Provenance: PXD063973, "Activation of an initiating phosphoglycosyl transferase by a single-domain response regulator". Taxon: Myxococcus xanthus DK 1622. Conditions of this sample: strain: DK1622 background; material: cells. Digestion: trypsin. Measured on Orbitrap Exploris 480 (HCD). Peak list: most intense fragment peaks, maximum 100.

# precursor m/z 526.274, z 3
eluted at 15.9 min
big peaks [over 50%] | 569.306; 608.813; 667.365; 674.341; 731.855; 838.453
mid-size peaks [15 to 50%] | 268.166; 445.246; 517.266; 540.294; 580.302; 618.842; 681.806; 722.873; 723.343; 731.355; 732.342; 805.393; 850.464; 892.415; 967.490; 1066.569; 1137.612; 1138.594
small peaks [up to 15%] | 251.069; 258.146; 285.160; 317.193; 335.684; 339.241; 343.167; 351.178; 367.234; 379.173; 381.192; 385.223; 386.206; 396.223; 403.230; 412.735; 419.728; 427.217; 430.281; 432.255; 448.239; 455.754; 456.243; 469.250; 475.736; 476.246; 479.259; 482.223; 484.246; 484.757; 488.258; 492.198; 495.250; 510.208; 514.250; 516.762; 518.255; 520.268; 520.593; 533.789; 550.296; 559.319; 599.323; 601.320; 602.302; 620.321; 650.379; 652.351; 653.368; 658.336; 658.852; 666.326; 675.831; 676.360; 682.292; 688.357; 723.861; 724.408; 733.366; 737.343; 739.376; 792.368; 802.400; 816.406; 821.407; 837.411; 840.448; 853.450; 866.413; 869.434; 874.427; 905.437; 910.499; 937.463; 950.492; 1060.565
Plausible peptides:
  DQPVAVNEALHQQK (confidence 0.99)
Chemical formula: C67H109N21O23
Monoisotopic mass: 1575.8005 Da
Bonds covered: 10 of 13
From protein: Uncharacterized protein (MXAN_5175, Q1D1Z5)
Residues: 490-503
Taxon: Myxococcus xanthus
Measured neutral mass: 1575.800 Da
Ion assignments:
* 258.15 = y2-NH3+
* 268.17 = PVA internal
* 367.23 = PVAV internal
* 386.21 = y3-NH3+
* 396.22 = QPVA internal
* 403.23 = y3+
* 445.25 = y12+++
* 475.74 = y8-NH3++
* 484.25 = y8++
* 520.27 = precursor-H2O+++
* 520.59 = precursor-NH3+++
* 533.79 = y9++
* 540.29 = y4+
* 569.31 = y10++
* 618.84 = y11++
* 653.37 = y5+
* 658.85 = y12-NH3++
* 667.37 = y12++
* 722.87 = y13-NH3++
* 724.41 = y6+
* 853.45 = y7+
* 967.49 = y8+
* 1066.57 = y9+
* 1137.61 = y10+
Probable second peptide in the scan: SASMDELAAR, 2+, precursor 525.75. Ions: y3+ 317.19, y4+ 430.28, y5+ 559.32, y7+ 805.39, y8+ 892.42